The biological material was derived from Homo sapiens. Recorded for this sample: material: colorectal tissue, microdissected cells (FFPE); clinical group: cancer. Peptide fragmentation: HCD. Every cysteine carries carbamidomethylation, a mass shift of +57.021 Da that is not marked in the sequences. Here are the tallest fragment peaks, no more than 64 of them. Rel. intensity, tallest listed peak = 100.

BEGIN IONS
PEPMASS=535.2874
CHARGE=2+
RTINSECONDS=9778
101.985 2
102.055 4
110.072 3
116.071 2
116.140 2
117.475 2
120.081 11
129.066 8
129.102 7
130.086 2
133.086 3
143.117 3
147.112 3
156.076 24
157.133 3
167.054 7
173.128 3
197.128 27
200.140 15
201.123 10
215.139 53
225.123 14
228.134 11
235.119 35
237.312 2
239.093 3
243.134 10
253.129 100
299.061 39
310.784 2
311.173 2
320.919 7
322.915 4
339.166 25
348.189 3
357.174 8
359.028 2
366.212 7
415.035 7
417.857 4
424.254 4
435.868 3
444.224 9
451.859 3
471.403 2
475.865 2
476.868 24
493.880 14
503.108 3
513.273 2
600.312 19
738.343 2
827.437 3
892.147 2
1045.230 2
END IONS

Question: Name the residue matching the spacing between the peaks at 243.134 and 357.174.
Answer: The spacing comes out at 114.040. That corresponds to asparagine (N), residue mass 114.043.

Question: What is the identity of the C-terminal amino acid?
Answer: H, that is, histidine.

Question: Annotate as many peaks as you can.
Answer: y1 156.076 | y2 253.129 | y3 366.212 | y4 513.273 | y5 600.312 | y7 827.437 | b2 243.134 | b3 357.174 | y2-H2O 235.119 | b2-H2O 225.123 | b3-H2O 339.166 | a1 102.055 | a2 215.139 | int IS-CO 173.128 | int IN-CO 200.140 | int IS 201.123 | int IN 228.134 | int ISF 348.189 | immonium H 110.072 | immonium F 120.081

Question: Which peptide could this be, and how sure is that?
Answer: EINISFIPH
Probability correct: 99%
Other contenders: n/a

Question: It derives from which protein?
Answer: Syntaxin-binding protein 3 (STXBP3, O00186), residues 135 to 143.

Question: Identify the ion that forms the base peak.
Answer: The peak at m/z 253.129 is assigned to y2, which represents the last 2 residues (PH), charge 1+.